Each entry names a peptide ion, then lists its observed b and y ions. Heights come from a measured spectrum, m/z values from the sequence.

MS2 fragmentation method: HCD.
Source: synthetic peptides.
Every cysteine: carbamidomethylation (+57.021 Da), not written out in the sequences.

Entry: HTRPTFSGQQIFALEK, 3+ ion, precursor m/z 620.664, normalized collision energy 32
147.113 45 y1
198.111 1 b3^2
239.114 7 b2
276.155 33 y2
297.161 3 b5^2
304.176 2 y5^2
370.696 7 b6^2
389.239 25 y3
395.215 9 b3
414.212 10 b7^2
442.722 13 b8^2
460.277 25 y4
506.752 34 b9^2
570.781 100 b10^2
593.315 4 b5
607.345 48 y5
627.323 55 b11^2
700.857 29 b12^2
720.429 31 y6
733.388 2 y13^2
736.376 32 b13^2
740.384 9 b6
792.918 4 b14^2
811.438 6 y14^2
827.416 4 b7
848.488 25 y7
857.439 8 b15^2
861.962 27 y15^2
884.437 15 b8
1012.496 17 b9
1033.568 7 y9
1120.600 6 y10
1140.554 9 b10
1253.639 4 b11

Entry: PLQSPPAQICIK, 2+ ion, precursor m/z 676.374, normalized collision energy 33
147.113 39 y1
211.144 100 b2
260.197 15 y2
339.203 98 b3
415.234 6 y7^2
420.228 28 y3
426.235 46 b4
463.760 26 y8^2
523.287 6 b5
533.312 16 y4
732.407 8 y6
819.436 7 b8
829.460 26 y7
926.513 95 y8
1013.545 37 y9

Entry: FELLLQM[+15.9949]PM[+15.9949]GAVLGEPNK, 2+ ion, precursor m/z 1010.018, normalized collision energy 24
147.113 2 y1
261.156 2 y2
277.118 16 b2
358.208 62 y3
390.202 40 b3
487.251 4 y4
503.286 36 b4
544.273 30 y5
564.790 3 y11^2
616.370 17 b5
638.307 4 y12^2
657.357 23 y6
702.336 9 y13^2
744.429 14 b6
756.425 9 y7
758.879 15 y14^2
815.421 14 y15^2
827.462 9 y8
871.963 11 y16^2
884.484 6 y9
891.464 34 b7
936.484 1 y17^2
988.517 1 b8
1031.519 2 y10
1128.572 100 y11
1135.553 1 b9
1263.611 5 b11
1275.607 40 y12
1362.680 7 b12
1403.666 34 y13
1475.764 6 b13
1516.750 18 y14
1532.785 1 b14
1629.834 2 y15
1661.828 11 b15

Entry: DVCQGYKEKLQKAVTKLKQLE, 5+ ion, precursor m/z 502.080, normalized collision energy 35
148.060 100 y1
215.103 36 b2
261.145 31 y2
315.695 4 y5^2
375.133 2 b3
379.742 4 y6^2
389.203 5 y3
430.266 6 y7^2
466.961 4 y12^3
479.800 3 y8^2
515.319 7 y9^2
517.298 18 y4
549.956 1 b14^3
552.673 3 y14^3
579.366 6 y10^2
595.372 8 y15^3
630.382 19 y5
643.396 4 y11^2
649.726 4 y16^3
668.733 32 y17^3
699.938 5 y12^2
711.419 5 y18^3
758.477 7 y6
763.985 4 y13^2
764.763 4 y19^3
828.506 2 y14^2
859.525 6 y7
958.593 2 y8
1029.630 2 y9

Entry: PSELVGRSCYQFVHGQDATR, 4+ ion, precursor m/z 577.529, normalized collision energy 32
175.119 12 y1
185.092 19 b2
314.135 13 b3
347.204 16 y3
392.688 46 y7^2
427.219 9 b4
442.223 6 y8^2
462.231 6 y4
493.740 2 b9^2
515.757 4 y9^2
554.268 5 b14^3
573.275 12 b15^3
575.271 5 b10^2
583.309 3 b6
590.289 8 y5
594.609 14 y15^3
627.632 21 y16^3
639.301 12 b11^2
647.311 59 y6
654.304 7 b17^3
661.318 3 y11^2
665.327 33 y17^3
708.341 38 y18^3
712.835 5 b12^2
737.352 100 y19^3
784.370 41 y7
883.438 9 y8
891.410 3 y15^2
940.945 4 y16^2
997.487 3 y17^2
1030.506 4 y9

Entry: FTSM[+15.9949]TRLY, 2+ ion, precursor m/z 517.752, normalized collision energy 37
182.081 76 y1
249.123 39 b2
295.165 36 y2
336.155 1 b3
350.178 3 y5^2
370.673 2 b6^2
393.694 7 y6^2
444.218 2 y7^2
451.266 22 y3
552.314 74 y4
699.349 34 y5
740.340 5 b6
786.381 100 y6
853.424 1 b7
887.429 41 y7

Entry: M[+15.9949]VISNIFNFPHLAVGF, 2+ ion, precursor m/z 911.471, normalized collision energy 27
166.086 4 y1
223.108 8 y2
247.111 83 b2
322.176 4 y3
360.195 100 b3
393.213 2 y4
447.227 10 b4
506.297 3 y5
561.270 13 b5
643.356 10 y6
658.826 3 b11^2
674.354 33 b6
715.368 4 b12^2
731.878 2 y13^2
740.409 63 y7
750.887 8 b13^2
788.420 2 y14^2
800.421 2 b14^2
821.423 5 b7
887.477 25 y8
935.466 6 b8
1001.520 27 y9
1082.534 8 b9
1148.589 64 y10
1261.673 19 y11
1375.716 20 y12
1462.748 67 y13
1500.767 2 b13
1575.832 29 y14

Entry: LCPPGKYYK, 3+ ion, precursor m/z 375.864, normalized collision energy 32
147.113 51 y1
274.122 19 b2
310.176 21 y2
327.176 2 b6^2
371.175 1 b3
378.208 54 y6^2
426.734 51 y7^2
473.239 27 y3
506.750 4 y8^2
601.334 6 y4
658.356 25 y5
755.409 100 y6
852.461 6 y7

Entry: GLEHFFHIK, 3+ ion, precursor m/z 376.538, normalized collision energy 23
147.113 10 y1
171.113 17 b2
199.132 1 y3^2
219.111 1 b4^2
260.197 7 y2
272.666 1 y4^2
300.155 1 b3
346.200 5 y5^2
397.256 7 y3
414.729 33 y6^2
434.709 4 b7^2
437.214 2 b4
479.251 100 y7^2
491.251 1 b8^2
535.793 8 y8^2
544.324 8 y4
584.283 1 b5
691.393 16 y5
731.351 1 b6
868.410 1 b7

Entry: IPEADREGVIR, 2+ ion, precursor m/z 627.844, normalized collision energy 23
175.119 86 y1
365.222 100 y6^2
444.293 53 y4
458.254 86 y8^2
522.775 26 y9^2
526.251 64 b5
571.302 42 y10^2
729.437 46 y6
811.394 36 b7
1080.568 36 b10

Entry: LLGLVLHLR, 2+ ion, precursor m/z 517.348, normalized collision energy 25
175.119 6 y1
227.175 27 b2
284.197 22 b3
288.203 6 y2
319.211 3 y5^2
375.753 5 y6^2
397.281 10 b4
404.264 52 y7^2
425.262 14 y3
460.806 34 y8^2
496.349 9 b5
538.346 35 y4
609.433 3 b6
637.414 43 y5
746.492 3 b7
750.498 7 y6
807.520 100 y7
859.576 3 b8
920.604 7 y8

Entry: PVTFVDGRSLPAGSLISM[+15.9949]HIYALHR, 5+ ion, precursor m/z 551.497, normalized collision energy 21
197.128 8 b2
312.178 2 y2
419.557 14 y10^3
445.245 3 b4
455.256 2 y7^2
457.252 11 y11^3
486.262 10 y12^3
505.270 6 y13^3
528.774 7 y8^2
536.793 20 b10^2
544.313 3 b5
561.300 5 y15^3
572.290 75 y9^2
585.319 4 b11^2
620.838 10 b12^2
628.832 100 y10^2
649.349 23 b13^2
659.362 13 y5
685.374 23 y11^2
692.865 37 b14^2
728.890 6 y12^2
749.407 9 b15^2
757.401 8 y13^2
770.411 4 y21^3
1072.579 5 b10

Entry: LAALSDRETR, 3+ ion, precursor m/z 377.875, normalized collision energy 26
175.119 3 y1
185.128 11 b2
256.166 2 b3
276.167 15 y2
281.159 12 y4^2
338.672 1 y5^2
382.188 6 y6^2
405.209 1 y3
438.730 11 y7^2
474.249 94 y8^2
509.767 100 y9^2
561.310 1 y4
763.369 1 y6

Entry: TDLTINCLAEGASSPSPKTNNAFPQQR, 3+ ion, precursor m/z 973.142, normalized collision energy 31
175.119 27 y1
217.082 37 b2
303.178 12 y2
330.166 47 b3
431.214 43 b4
528.289 84 y4
544.298 8 b5
650.841 20 y11^2
675.357 20 y5
742.884 34 y13^2
746.394 14 y6
786.400 15 y14^2
818.371 12 b7
829.916 26 y15^2
860.437 13 y7
865.434 20 y16^2
893.945 58 y17^2
958.466 59 y18^2
974.480 46 y8
993.985 66 y19^2
1050.527 36 y20^2
1075.528 20 y9
1130.542 43 y21^2
1131.535 23 b10
1187.564 100 y22^2
1188.557 68 b11
1244.095 22 b24^2
1244.106 22 y23^2
1294.630 22 y24^2
1300.676 32 y11
1484.760 40 y13
1571.792 15 y14